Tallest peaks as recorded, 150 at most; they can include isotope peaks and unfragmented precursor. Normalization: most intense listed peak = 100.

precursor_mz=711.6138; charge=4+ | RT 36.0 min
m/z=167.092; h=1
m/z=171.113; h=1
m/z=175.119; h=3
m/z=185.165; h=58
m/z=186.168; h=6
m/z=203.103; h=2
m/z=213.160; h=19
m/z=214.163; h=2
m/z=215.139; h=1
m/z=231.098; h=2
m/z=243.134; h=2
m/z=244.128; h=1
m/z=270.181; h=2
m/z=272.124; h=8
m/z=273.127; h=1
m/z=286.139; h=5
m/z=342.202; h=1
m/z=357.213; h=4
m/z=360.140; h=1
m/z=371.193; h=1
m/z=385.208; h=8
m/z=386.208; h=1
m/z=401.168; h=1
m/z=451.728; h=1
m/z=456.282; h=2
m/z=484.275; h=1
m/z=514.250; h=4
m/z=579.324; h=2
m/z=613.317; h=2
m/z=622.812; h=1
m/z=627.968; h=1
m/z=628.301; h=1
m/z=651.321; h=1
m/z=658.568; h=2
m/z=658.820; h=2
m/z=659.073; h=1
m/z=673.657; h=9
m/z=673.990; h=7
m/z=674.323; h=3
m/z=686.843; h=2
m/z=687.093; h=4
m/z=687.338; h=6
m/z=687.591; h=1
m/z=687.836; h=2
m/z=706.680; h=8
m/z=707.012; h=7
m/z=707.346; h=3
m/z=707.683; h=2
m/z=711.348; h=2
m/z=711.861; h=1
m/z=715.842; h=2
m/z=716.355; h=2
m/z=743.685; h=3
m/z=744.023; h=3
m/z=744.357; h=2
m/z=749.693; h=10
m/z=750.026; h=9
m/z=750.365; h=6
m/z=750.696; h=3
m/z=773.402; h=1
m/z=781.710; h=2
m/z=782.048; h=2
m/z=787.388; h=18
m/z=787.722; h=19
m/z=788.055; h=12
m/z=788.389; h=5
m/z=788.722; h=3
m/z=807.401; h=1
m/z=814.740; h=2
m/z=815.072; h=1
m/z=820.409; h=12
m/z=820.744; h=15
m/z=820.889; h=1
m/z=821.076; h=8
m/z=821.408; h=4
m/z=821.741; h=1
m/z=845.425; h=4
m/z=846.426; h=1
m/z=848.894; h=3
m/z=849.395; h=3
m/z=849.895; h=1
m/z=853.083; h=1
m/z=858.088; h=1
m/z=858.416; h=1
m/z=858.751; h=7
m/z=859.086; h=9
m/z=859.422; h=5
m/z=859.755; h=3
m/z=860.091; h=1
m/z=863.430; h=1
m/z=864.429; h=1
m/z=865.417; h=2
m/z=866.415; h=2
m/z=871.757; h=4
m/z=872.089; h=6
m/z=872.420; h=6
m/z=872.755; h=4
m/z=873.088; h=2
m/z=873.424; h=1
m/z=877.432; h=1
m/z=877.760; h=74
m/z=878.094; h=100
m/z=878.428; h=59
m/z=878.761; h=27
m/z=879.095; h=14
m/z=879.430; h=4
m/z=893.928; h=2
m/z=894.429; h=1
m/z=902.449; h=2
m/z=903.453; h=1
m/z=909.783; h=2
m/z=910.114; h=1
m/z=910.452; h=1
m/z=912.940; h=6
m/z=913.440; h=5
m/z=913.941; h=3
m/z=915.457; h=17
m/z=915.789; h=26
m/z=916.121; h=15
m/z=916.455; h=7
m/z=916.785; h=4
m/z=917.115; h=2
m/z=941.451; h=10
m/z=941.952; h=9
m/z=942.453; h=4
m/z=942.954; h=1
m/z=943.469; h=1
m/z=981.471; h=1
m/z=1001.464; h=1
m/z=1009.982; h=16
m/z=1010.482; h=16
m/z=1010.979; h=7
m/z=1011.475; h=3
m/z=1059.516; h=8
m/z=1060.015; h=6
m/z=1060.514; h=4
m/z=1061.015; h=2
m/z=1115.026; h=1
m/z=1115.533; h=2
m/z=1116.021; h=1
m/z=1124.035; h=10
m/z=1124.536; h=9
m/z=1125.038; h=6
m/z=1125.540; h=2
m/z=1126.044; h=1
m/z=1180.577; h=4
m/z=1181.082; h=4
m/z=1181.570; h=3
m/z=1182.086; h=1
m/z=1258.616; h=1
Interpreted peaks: 171.113 [internal LG], 175.119 [y1], 185.165 [a2], 186.168 [a2 M+1], 213.160 [b2], 214.163 [b2 M+1], 215.139 [internal IE-CO], 243.134 [internal IE], 270.181 [b3], 272.124 [internal GDV], 273.127 [internal GDV M+1], 286.139 [internal LGD], 342.202 [internal VIE], 357.213 [a4], 385.208 [b4], 386.208 [b4 M+1], 451.728 [y7++], 456.282 [a5], 484.275 [b5], 579.324 [y5], 627.968 [y15+++], 628.301 [y15+++ M+1], 651.321 [y10++], 658.568 [y22++++], 658.820 [y22++++ M+1], 659.073 [y22++++ M+2], 673.657 [y16+++], 673.990 [y16+++ M+1], 674.323 [y16+++ M+2], 686.843 [y23++++], 687.093 [y23++++ M+1], 687.338 [y23++++ M+2], 687.591 [y23++++ M+3], 706.680 [y17+++], 707.012 [y17+++ M+1], 707.346 [y17+++ M+2], 707.683 [y17+++ M+3], 715.842 [y11++], 749.693 [y18+++], 750.026 [y18+++ M+1], 750.365 [y18+++ M+2], 750.696 [y18+++ M+3], 773.402 [y6], 787.388 [y19+++], 787.722 [y19+++ M+1], 788.055 [y19+++ M+2], 788.389 [y19+++ M+3], 820.409 [y20+++], 820.744 [y20+++ M+1], 821.076 [y20+++ M+2], 821.408 [y20+++ M+3], 848.894 [y13++], 849.395 [y13++ M+1], 849.895 [y13++ M+2], 858.751 [y21+++], 859.086 [y21+++ M+1], 859.422 [y21+++ M+2], 859.755 [y21+++ M+3], 877.760 [y22+++], 878.094 [y22+++ M+1], 878.428 [y22+++ M+2], 878.761 [y22+++ M+3], 902.449 [y7], 903.453 [y7 M+1], 912.940 [y14++], 913.440 [y14++ M+1], 913.941 [y14++ M+2], 915.457 [y23+++], 915.789 [y23+++ M+1], 916.121 [y23+++ M+2], 916.455 [y23+++ M+3], 941.451 [y15++], 941.952 [y15++ M+1], 942.453 [y15++ M+2], 942.954 [y15++ M+3], 1001.464 [y16-NH3++], 1009.982 [y16++], 1010.482 [y16++ M+1], 1010.979 [y16++ M+2], 1011.475 [y16++ M+3], 1059.516 [y17++], 1060.015 [y17++ M+1], 1060.514 [y17++ M+2], 1061.015 [y17++ M+3], 1115.026 [y18-H2O++], 1115.533 [y18-NH3++], 1124.035 [y18++], 1124.536 [y18++ M+1], 1125.038 [y18++ M+2], 1125.540 [y18++ M+3], 1180.577 [y19++], 1181.082 [y19++ M+1]
Potential peptides:
1. VLGDVIEVHGKHEERQDEH[Carbamidomethyl]GFISR (65%)
2. VLGDVIEVHGKH[Carbamidomethyl]EERQDEHGFISR (5%)
3. something else (30%)
Same sequence; the site is what is uncertain.
Precursor neutral mass: 2842.426 Da

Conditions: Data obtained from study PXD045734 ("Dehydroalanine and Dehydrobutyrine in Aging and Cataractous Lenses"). organism=Homo sapiens. The protein sample was treated with trypsin for digestion. The instrument in this experiment was Q Exactive; ions were fragmented by HCD.